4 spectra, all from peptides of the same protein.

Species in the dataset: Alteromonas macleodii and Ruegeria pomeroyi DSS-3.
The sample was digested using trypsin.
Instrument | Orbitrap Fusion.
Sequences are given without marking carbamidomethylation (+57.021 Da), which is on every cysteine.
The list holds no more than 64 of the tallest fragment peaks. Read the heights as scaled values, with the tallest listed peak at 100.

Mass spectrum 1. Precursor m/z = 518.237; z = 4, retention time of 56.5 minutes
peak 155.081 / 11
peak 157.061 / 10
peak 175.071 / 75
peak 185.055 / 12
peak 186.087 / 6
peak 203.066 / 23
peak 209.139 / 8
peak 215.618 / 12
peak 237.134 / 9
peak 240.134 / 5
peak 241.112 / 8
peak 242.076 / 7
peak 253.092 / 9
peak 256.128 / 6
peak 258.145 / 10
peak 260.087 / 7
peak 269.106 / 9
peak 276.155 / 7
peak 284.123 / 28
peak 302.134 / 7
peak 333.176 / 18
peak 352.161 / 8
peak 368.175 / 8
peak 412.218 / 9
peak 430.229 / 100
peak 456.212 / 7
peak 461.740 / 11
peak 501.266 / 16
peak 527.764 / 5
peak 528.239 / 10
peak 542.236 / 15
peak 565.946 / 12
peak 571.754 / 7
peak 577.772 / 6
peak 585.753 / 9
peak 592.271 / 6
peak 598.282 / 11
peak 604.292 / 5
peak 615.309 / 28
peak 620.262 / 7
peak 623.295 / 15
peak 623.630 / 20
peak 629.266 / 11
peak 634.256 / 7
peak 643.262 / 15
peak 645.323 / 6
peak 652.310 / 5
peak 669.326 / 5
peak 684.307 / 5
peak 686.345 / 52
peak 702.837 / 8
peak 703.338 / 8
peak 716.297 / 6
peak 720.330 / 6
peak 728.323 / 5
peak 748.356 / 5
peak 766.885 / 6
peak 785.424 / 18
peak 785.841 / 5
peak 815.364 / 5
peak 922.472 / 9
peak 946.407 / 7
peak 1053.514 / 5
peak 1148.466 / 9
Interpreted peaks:
276.155 → y2 +EK
333.176 → y3 +G
430.229 → y4 +P
215.618 → y4++
501.266 → y5 +A
615.309 → y6 +N
686.345 → y7 +A
922.472 → y9 +HV
461.740 → y9++
1053.514 → y10 +M
645.323 → y12++ +HV
702.837 → y13++ +D
766.885 → y14++ +K
565.946 → y15+++ +Y
604.292 → y16+++ +D
623.295 → y17+++ +G
652.310 → y18+++ +S
203.066 → b2 +DS
260.087 → b3 +G
1148.466 → b10
643.262 → b11++ +H
728.323 → b13++ +VA
258.145 → y2-H2O
412.218 → y4-H2O
598.282 → y6-NH3
669.326 → y7-NH3
185.055 → b2-H2O
242.076 → b3-H2O
634.256 → b11-H2O++
175.071 → a2
155.081 → int(PG)
186.087 → int(AN)
209.139 → int(HV-CO)
237.134 → int(HV)
241.112 → int(MH-CO)
253.092 → int(DH)
269.106 → int(MH)
284.123 → int(PGE)
352.161 → int(DHV)
368.175 → int(HVM)
623.630 → y17+++ iso1
703.338 → y13++ iso1
Putative IDs:
* DSGDYKDHVMHVANAPGEK, very strong

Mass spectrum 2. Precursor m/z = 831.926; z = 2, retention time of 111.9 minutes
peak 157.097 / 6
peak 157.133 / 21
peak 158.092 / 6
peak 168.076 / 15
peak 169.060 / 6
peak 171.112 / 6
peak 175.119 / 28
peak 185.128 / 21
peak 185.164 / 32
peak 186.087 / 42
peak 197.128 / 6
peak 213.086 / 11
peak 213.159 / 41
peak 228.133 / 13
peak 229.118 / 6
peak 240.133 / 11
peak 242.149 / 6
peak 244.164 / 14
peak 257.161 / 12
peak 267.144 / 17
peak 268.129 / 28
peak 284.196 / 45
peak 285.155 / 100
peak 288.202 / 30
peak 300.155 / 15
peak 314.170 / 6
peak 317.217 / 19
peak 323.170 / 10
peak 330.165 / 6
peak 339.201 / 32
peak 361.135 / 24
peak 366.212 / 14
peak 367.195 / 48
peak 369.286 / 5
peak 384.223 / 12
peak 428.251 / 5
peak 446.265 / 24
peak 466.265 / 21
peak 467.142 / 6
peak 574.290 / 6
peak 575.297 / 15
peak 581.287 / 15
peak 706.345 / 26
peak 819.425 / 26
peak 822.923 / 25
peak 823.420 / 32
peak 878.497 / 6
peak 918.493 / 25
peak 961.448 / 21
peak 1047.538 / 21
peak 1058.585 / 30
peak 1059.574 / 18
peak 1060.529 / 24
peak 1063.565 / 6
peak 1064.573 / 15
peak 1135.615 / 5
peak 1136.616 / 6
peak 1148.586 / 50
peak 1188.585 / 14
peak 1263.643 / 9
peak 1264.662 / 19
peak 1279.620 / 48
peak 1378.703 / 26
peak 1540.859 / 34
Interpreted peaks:
317.217 → y3 +GIK
446.265 → y4 +E
575.297 → y5 +E
706.345 → y6 +M
819.425 → y7 +L
918.493 → y8 +V
1047.538 → y9 +E
1148.586 → y10 +T
1279.620 → y11 +M
1378.703 → y12 +V
186.087 → b2 +QG
285.155 → b3 +V
384.223 → b4 +V
428.251 → y4-H2O
168.076 → b2-H2O
169.060 → b2-NH3
267.144 → b3-H2O
268.129 → b3-NH3
366.212 → b4-H2O
367.195 → b4-NH3
158.092 → a2
257.161 → a3
822.923 → precursor-H2O++
157.097 → int(GV)
171.112 → int(GI)
229.118 → int(EV)
300.155 → int(EGI)
330.165 → int(TEV)
823.420 → precursor-H2O++ iso1
Putative IDs:
* QGVVMTEVLMEEGIK, very strong
Likely interfering peptide: VIAIEAGQAIIDVGYK [z=2] - b2 213.159, b3 284.196, y4 466.265, y5 581.287, y8 878.497

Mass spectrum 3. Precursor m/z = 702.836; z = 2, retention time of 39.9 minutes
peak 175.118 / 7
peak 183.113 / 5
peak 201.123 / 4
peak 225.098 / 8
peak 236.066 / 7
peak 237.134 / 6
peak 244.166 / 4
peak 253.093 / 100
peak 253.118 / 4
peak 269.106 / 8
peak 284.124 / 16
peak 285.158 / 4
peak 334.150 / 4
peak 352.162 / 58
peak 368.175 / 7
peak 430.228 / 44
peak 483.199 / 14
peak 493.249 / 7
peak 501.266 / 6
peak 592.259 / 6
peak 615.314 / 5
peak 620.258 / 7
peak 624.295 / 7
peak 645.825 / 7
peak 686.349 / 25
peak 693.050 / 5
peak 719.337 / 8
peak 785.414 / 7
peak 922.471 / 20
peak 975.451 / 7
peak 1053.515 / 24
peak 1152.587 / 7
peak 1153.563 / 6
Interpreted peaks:
430.228 → y4
501.266 → y5 +A
615.314 → y6 +N
686.349 → y7 +A
785.414 → y8 +V
922.471 → y9 +H
1053.515 → y10 +M
1152.587 → y11 +V
253.093 → b2 +DH
352.162 → b3 +V
483.199 → b4 +M
620.258 → b5 +H
719.337 → b6 +V
975.451 → b9 +ANA
334.150 → b3-H2O
225.098 → a2
237.134 → int(HV)
269.106 → int(MH)
284.124 → int(PGE)
285.158 → int(VAN)
368.175 → int(HVM)
Putative IDs:
* DHVMHVANAPGEK, very strong

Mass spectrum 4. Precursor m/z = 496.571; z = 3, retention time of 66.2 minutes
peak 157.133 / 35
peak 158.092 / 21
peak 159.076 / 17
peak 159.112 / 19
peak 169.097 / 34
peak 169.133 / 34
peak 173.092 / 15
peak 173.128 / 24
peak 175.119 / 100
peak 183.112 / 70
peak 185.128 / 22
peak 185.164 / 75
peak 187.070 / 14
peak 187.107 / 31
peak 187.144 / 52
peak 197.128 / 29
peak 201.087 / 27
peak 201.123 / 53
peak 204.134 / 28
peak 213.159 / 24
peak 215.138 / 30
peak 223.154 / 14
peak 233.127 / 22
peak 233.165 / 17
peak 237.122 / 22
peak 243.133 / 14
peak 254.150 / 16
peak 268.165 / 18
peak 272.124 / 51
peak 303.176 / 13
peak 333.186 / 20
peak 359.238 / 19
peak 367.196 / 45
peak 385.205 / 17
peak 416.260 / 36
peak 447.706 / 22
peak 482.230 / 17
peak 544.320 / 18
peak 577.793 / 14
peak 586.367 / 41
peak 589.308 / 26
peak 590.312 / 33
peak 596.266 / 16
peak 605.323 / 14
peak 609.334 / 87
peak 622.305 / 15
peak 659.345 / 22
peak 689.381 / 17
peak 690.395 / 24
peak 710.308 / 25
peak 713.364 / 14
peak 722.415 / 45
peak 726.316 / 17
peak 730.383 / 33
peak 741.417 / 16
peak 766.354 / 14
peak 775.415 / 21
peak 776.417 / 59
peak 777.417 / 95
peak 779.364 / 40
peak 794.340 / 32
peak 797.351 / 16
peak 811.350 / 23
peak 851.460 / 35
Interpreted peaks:
204.134 → y2 +GK
367.196 → y3 +Y
596.266 → y5 +ND
710.308 → y6 +N
811.350 → y7 +T
187.107 → y2-NH3
659.345 → b6-H2O
201.123 → a2
Putative IDs:
* EVALTYTNNDYGK, very strong

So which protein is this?
Branched-chain amino acid ABC transporter, periplasmic substrate-binding protein (SPO1939, Q5LS31, Ruegeria pomeroyi).

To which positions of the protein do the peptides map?
QGVVMTEVLMEEGIK (153-167), EVALTYTNNDYGK (168-180), DSGDYKDHVMHVANAPGEK (324-342), DHVMHVANAPGEK (330-342).

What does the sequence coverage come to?
The peptides cover 47 of the 397 residues, i.e. 12%.